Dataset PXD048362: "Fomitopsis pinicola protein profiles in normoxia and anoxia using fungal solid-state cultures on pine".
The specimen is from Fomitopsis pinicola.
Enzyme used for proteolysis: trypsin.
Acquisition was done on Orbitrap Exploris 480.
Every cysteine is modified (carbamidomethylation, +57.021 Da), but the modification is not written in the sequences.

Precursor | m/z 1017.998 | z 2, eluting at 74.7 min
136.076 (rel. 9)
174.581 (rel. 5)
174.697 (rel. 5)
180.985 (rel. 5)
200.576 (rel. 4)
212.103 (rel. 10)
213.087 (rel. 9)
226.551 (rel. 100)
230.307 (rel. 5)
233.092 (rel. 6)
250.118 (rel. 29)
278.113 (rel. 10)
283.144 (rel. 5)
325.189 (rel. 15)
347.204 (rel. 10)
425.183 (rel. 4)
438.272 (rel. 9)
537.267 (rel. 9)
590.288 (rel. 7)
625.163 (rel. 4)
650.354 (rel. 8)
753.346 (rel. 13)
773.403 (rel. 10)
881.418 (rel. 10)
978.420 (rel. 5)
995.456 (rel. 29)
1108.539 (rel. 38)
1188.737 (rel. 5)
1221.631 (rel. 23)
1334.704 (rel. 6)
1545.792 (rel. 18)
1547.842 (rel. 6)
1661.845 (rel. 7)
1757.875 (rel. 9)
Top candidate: NYPDPNLIINQYGADATR
Estimated confidence: 0.99
Monoisotopic mass: 2033.9807 Da; Share of listed intensity explained: 64%; Cleavages seen: 10 of 17; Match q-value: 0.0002; Measured neutral mass: 2033.981 Da; Order taken from the database: N1-Y2, P3-D4, P5-N6, G13-D15, A16-R18
Explained peaks:
  136.08 imm(Y)
  212.10 int PN
  213.09 int PD
  250.12 a2
  278.11 b2
  325.19 int PNL
  347.20 y3
  438.27 int PNLI
  537.27 int PDPNL
  590.29 y6
  650.35 int PDPNLI
  753.35 y7
  773.40 y14^2+
  881.42 y8
  978.42 y9-NH3
  995.46 y9
  1108.54 y10
  1221.63 y11
  1334.70 y12
  1545.79 y14
  1757.88 y16